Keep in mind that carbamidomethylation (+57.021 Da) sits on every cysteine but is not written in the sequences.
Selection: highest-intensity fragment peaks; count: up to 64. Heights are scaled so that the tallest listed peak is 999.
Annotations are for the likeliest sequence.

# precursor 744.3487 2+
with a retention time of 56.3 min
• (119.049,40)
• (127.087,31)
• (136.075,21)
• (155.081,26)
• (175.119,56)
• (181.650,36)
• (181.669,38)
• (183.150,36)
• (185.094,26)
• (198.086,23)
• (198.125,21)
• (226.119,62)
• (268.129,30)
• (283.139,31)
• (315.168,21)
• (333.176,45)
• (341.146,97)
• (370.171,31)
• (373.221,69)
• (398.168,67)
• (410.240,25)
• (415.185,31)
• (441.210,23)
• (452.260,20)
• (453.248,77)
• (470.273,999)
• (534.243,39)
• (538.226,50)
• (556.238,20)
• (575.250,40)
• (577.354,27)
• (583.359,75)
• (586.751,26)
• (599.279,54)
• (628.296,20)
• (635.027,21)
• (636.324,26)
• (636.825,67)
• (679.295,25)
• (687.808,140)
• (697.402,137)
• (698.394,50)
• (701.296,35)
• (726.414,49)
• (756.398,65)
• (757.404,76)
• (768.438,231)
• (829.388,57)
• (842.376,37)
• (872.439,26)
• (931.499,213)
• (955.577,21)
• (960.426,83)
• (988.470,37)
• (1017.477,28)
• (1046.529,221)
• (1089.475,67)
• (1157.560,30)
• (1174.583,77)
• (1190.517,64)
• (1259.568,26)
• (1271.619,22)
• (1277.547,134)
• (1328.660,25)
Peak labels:
m/z 333.176: y_3 +GEK
m/z 599.279: y_5 +EH
m/z 829.388: y_7 +MV
m/z 960.426: y_8 +M
m/z 1089.475: y_9 +E
m/z 1190.517: y_10 +T
m/z 1277.547: y_11 +S
m/z 687.808: y_12++ +P
m/z 315.168: y_3-H2O
m/z 586.751: y_10-H2O++
m/z 679.295: y_12-NH3++
m/z 183.150: a_2
Candidate: LPSTEMMVEHGEK (confidence 99%)
Modifications: none
Error: +2.2 ppm
Explained intensity: 17%
Bond coverage: 8 of 12
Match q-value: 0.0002
From protein: Hydroxymycolate synthase MmaA4 (mmaA4, Q79FX8)
Protein positions: 214-226
Taxon: Mycobacterium tuberculosis
Observed mass: 1486.683 Da
Probable co-eluting peptide: ASGPQDYANIPPTR (2+), giving y_1 175.119, y_3 373.221, b_5 441.210, y_4 470.273, b_6 556.238, y_5 583.359, y_6 697.402, y_7 768.438, y_8 931.499, y_9 1046.529, y_10 1174.583, y_12 1328.660

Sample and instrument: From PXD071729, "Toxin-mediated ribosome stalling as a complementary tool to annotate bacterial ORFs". The material is from Mycobacterium tuberculosis H37Rv. The digest was prepared with trypsin. Instrument: Orbitrap Eclipse.